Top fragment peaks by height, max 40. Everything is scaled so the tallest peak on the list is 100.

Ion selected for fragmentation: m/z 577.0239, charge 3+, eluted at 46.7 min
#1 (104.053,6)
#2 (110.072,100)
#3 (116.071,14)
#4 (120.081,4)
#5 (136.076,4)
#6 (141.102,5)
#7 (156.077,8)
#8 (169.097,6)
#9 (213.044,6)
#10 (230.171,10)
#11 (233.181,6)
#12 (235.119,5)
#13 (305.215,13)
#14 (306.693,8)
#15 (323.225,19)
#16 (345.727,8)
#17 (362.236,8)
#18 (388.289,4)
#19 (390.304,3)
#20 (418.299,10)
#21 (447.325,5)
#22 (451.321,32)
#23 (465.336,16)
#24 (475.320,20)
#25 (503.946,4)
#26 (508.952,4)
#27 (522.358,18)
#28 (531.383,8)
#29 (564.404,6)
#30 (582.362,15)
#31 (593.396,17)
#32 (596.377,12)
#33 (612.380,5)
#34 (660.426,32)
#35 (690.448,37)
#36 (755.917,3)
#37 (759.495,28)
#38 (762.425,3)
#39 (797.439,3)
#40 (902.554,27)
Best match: [TMTpro]-LLEVE[Methyl]HPAAK[TMTpro] [90%]
Modified residues: a TMTpro tag on the N-terminus, methylation on E5 and a TMTpro tag on K10
Elemental formula: C67[13C]14H135N15[15N]4O21
Precursor mass error: +3.9 ppm
Backbone bonds with an ion: 9 of 9
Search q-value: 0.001
Protein match: T-complex protein 1 subunit alpha (TCP1, P17987)
Location: 64-73
Observed mass: 1728.050 Da
Order not fixed by the main ion series: none
Peak labels:
| m/z | ion |
|---|---|
| 110.072 | imm(H) |
| 141.102 | int(PA-CO) |
| 169.097 | int(PA) |
| 235.119 | int(HP) |
| 305.215 | intact tag |
| 345.727 | y4^2 |
| 390.304 | a1 |
| 418.299 | b1 |
| 451.321 | y1 |
| 522.358 | y2 |
| 531.383 | b2 |
| 593.396 | y3 |
| 660.426 | b3 |
| 690.448 | y4 |
| 759.495 | b4 |
| 902.554 | b5 |

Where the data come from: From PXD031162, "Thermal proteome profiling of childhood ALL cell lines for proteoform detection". Biological source: Homo sapiens. Recorded for this sample: material: cells; health: childhood B cell precursor acute lymphoblastic leukemia; extract: soluble protein after heat treatment; fraction: 55. For digestion, trypsin was used. Spectra were acquired by HCD fragmentation; the instrument was Q Exactive HF.